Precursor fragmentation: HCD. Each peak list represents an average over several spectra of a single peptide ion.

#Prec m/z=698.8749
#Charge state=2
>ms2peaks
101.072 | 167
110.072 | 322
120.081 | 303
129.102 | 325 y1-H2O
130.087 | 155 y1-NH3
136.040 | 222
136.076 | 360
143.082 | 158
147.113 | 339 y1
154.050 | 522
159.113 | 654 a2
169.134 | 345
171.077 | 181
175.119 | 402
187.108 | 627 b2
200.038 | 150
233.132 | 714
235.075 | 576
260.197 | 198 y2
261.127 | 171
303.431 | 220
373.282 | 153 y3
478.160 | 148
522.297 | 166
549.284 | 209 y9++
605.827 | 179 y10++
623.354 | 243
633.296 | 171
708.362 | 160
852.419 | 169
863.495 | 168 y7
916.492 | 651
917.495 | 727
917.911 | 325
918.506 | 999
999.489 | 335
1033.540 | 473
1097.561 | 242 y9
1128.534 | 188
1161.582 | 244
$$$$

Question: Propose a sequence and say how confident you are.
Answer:
1. SVLSM(+15.99)M(+15.99)TEILLK (0.99)

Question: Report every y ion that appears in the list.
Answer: y1, y2, y3, y7, y9 and y10.

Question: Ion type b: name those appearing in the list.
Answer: b2.

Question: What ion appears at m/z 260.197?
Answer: m/z 260.197 is identified as y2, representing the last 2 residues (LK), charge 1+.